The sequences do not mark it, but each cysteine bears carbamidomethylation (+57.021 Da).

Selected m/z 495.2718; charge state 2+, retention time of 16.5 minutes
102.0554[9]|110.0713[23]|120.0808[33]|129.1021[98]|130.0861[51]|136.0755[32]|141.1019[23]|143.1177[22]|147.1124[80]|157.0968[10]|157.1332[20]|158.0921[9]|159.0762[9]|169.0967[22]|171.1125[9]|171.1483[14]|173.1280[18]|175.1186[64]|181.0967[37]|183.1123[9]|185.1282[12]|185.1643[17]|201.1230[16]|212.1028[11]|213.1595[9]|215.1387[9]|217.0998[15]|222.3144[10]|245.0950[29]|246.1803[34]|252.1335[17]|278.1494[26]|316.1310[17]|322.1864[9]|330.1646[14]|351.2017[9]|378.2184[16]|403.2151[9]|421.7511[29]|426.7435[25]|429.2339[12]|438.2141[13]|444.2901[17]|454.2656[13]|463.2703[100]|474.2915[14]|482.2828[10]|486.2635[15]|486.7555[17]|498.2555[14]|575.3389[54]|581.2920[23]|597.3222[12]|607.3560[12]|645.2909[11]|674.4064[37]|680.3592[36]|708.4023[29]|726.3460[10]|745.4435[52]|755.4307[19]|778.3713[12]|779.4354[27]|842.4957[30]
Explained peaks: 147.1124: y1 +K | 246.1803: y2 +V | 474.2915: y4 +EV | 575.3389: y5 +T | 674.4064: y6 +V | 745.4435: y7 +A | 842.4957: y8 +P | 421.7511: y8 2+ | 245.0950: b2 +M(ox)P | 316.1310: b3 +A | 645.2909: b6 +VTE | 129.1021: y1-H2O | 130.0861: y1-NH3 | 181.0967: b2-CH4SO | 252.1335: b3-CH4SO | 351.2017: b4-CH4SO | 581.2920: b6-CH4SO | 680.3592: b7-CH4SO | 726.3460: b7-H2O | 217.0998: a2 | 463.2703: p-CH4SO 2+ | 486.2635: p-H2O 2+ | 486.7555: p-NH3 2+ | 330.1646: internal VTE | 429.2339: internal VTEV | 498.2555: internal PAVTE | 597.3222: internal PAVTEV | 102.0554: imm(E)
Suggested sequence: M(ox)PAVTEVVK (near certain)
Mods: oxidation on M1 | Molecular formula: C43H76N10O14S | Explained intensity: 58% | Neutral mass: 988.529 Da

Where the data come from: Sample details: organism: Homo sapiens; material: ancient dental calculus; protein fraction: insoluble (GuHCl). The protease here was trypsin.